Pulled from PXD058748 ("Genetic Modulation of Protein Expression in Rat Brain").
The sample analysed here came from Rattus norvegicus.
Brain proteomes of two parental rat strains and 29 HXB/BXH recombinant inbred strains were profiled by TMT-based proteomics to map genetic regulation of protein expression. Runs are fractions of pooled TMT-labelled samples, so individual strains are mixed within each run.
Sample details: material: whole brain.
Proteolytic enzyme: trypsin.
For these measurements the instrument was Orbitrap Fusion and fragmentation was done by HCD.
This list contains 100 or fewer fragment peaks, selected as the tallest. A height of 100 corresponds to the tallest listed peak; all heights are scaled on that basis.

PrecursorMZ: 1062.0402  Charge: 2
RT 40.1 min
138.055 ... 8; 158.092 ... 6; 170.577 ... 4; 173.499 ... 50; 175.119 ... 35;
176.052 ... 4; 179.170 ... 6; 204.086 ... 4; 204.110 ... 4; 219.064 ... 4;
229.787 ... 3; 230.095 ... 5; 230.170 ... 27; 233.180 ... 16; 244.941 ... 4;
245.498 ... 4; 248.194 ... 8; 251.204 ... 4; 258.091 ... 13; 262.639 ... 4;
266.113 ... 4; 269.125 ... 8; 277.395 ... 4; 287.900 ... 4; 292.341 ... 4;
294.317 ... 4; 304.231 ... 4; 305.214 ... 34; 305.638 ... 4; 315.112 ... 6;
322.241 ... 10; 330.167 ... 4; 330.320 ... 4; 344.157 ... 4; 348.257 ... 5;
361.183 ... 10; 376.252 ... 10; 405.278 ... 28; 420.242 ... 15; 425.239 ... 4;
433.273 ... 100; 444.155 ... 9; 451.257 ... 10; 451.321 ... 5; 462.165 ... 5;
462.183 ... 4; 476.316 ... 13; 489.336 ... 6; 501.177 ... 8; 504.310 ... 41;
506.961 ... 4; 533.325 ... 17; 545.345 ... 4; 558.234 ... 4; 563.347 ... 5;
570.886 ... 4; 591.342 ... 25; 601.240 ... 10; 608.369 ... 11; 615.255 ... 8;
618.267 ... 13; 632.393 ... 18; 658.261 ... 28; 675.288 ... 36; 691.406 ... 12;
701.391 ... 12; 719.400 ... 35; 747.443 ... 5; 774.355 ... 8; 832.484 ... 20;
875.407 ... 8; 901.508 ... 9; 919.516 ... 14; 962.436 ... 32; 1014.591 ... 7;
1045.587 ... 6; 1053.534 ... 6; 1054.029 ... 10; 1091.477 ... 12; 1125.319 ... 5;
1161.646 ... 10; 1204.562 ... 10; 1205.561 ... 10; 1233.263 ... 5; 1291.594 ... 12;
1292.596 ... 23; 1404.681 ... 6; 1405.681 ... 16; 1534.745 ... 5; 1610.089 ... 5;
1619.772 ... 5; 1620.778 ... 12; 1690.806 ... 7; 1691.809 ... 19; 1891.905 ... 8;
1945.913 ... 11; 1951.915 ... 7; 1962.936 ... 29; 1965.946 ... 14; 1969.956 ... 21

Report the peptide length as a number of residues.
Number of residues: 17.

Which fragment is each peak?
158.092 y1-NH3 | 175.119 y1 | 230.095 int. PC[Carbamidomethyl]-CO | 258.091 int. PC[Carbamidomethyl] | 305.214 whole tag | 315.112 int. GPC[Carbamidomethyl] | 330.167 int. SLE | 344.157 y3-NH3 | 361.183 y3 | 405.278 a1 | 433.273 b1 | 444.155 int. PC[Carbamidomethyl]GE | 476.316 a2 | 504.310 b2 | 563.347 a3 | 591.342 b3 | 601.240 y5-NH3 | 618.267 y5 | 658.261 y6-NH3 | 675.288 y6 | 691.406 a4 | 701.391 b4-H2O | 719.400 b4 | 774.355 y7 | 832.484 b5 | 875.407 y8 | 901.508 b6-H2O | 919.516 b6 | 962.436 y9 | 1014.591 b7-H2O | 1053.534 parent-NH3++ | 1054.029 parent-NH3++ M+1 | 1091.477 y10 | 1161.646 b8 | 1204.562 y11 | 1205.561 y11 M+1 | 1291.594 y12 | 1404.681 y13 | 1619.772 y15 | 1690.806 y16

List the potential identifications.
1. [TMTpro]-QASQLSLESTVGPC[Carbamidomethyl]GER	0.99